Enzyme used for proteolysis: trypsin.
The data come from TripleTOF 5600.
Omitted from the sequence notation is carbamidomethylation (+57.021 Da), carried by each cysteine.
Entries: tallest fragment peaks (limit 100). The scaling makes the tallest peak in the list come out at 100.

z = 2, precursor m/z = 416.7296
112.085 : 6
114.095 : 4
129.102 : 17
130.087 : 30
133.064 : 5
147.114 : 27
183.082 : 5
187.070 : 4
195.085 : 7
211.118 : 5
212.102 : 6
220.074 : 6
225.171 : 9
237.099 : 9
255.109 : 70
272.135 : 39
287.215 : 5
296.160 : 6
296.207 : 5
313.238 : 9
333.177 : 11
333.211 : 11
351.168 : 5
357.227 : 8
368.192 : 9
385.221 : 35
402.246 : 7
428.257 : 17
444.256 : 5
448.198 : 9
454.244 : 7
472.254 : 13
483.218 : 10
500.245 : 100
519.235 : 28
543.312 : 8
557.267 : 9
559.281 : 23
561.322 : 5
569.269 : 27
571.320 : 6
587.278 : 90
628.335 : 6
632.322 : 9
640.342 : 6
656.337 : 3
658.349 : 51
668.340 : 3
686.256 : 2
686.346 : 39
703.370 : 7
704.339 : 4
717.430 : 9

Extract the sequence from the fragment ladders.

A precursor at m/z 416.7296 with charge 2+ means a neutral mass of 831.445 Da.

y ions in order from the C-terminus, measured from water plus a proton (19.018):
y1 147.114: +128.096 = K
y 333.211: +186.097 = a gap, perhaps W, or S + V
y 561.322: +228.111 = a gap, perhaps D + L/I, or E + V, or M + P
y 717.430: +156.108 = R
Difference between MH+ and the last y ion: 115.02 = D

b series from the N-terminal end, starting value H+ (1.007):
b2 272.135: +271.128 = a gap, perhaps D + R
b3 385.221: +113.086 = L/I
b4 500.245: +115.024 = D
b5 587.278: +87.033 = S
b6 686.346: +99.068 = V
Beyond the last b ion, up to the whole peptide (MH+, less water): 128.10 = K

The matched sequence, DRIDSVK, has a theoretical mass of 831.445 Da. These steps cannot tell L from I.

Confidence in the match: 99%
Matched peaks: {"immonium R-17": 112.085, "y1-18": 129.102, "y1-17": 130.087, "y1": 147.114, "b2-17": 255.109, "b2": 272.135, "y3": 333.211, "a3": 357.227, "b3-17": 368.192, "b3": 385.221, "a4": 472.254, "b4-17": 483.218, "b4": 500.245, "y5-18": 543.312, "a5": 559.281, "y5": 561.322, "b5-18": 569.269, "b5": 587.278, "a6": 658.349, "b6-18": 668.340, "b6": 686.346, "y6": 717.430}